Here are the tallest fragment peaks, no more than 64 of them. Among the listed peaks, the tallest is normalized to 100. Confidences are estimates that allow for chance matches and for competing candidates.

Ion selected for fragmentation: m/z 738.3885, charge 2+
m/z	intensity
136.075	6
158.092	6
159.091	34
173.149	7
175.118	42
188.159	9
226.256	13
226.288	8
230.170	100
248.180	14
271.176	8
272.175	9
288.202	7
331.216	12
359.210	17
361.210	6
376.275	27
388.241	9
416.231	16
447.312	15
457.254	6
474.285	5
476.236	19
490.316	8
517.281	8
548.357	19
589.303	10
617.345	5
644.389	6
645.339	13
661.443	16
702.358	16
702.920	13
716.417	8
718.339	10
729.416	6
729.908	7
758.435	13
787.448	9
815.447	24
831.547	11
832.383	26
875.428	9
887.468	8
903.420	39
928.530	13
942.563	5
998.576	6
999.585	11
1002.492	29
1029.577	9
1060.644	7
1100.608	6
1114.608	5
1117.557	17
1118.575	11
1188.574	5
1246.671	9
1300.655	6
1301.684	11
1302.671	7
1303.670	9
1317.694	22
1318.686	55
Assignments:
158.092 y1-NH3
159.091 imm. W
175.118 y1
230.170 cleaved tag
271.176 y2-NH3
288.202 y2
331.216 a1
359.210 b1
457.254 y3-NH3
474.285 y3
589.303 b3
644.389 y5
718.339 b4
758.435 y6
832.383 b5
875.428 a6
887.468 y7
903.420 b6
1002.492 b7
1117.557 y9
1188.574 b8
Matches:
#1 (+229.16)-ETEENAVWIR	99%
Calculated monoisotopic mass: 1474.7619 Da; Intensity explained: 44%; Source protein: Centromere protein N (CENPN, Q96H22); Species: Homo sapiens; Residues whose order the peaks leave open: T2-E3

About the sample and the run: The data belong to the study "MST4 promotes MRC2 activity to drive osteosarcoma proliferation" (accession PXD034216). Source species: Homo sapiens. Sample details: strain: SaOS-2; material: osteosarcoma cells; tmt mix: MST4 overexpression and empty vector control, three replicates each. The peptides come from proteins digested with trypsin. Spectra were recorded on Orbitrap Fusion using HCD fragmentation.